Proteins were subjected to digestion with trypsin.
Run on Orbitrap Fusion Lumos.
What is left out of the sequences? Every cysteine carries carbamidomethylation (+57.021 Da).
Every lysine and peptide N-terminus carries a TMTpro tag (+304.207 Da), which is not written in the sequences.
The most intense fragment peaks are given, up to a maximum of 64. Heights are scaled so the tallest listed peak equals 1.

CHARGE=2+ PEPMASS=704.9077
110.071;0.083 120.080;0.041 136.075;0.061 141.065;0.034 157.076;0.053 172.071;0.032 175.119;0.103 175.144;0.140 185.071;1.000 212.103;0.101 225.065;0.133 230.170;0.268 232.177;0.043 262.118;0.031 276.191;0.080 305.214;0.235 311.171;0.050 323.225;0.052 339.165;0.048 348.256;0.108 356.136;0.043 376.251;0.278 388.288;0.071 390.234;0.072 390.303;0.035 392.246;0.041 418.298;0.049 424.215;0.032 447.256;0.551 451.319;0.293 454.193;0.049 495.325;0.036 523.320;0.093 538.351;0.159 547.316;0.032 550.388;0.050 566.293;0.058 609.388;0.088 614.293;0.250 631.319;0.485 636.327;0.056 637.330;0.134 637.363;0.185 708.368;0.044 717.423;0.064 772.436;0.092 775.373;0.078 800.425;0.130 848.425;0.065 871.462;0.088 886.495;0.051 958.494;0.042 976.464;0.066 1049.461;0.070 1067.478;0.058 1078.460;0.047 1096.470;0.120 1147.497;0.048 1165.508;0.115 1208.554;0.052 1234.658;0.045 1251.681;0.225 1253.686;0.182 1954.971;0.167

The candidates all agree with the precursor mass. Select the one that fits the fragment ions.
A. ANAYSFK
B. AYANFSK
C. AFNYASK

It's C: AFNYASK.

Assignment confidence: 0.99
Annotated peaks: 451.319 (y1); 376.251 (b1); 305.214 (intact tag); 637.363 (b3); 538.351 (y2); 800.425 (b4); 348.256 (a1); 523.320 (b2); 871.462 (b5); 609.388 (y3); 136.075 (immonium Y); 886.495 (y5); 958.494 (b6); 120.080 (immonium F); 495.325 (a2)